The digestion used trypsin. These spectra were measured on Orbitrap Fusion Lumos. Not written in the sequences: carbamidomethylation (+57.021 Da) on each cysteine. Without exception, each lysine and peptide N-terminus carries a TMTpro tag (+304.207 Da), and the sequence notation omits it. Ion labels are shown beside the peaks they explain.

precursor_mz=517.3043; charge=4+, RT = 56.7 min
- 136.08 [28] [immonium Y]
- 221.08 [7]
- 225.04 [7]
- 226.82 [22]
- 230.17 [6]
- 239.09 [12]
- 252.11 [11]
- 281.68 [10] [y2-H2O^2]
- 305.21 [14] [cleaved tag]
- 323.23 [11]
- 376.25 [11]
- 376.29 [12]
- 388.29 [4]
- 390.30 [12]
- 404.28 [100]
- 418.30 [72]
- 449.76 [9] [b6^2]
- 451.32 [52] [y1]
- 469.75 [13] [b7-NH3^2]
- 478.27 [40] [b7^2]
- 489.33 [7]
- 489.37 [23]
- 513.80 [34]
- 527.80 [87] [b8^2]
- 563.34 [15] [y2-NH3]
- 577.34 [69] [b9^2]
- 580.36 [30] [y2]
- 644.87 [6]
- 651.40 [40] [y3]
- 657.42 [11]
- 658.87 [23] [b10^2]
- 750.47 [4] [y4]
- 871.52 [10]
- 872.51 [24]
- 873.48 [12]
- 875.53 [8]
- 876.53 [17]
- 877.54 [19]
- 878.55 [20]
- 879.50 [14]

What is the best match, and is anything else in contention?
NHATGLGVVYVAEK [99%]

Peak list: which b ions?
b6, b7, b8, b9 and b10.

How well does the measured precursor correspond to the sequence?
The expected m/z is 517.3027, making the error +3.1 ppm.

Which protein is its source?
Glutamate dehydrogenase (Bd0717, Q6MPX2), residues 194 to 207.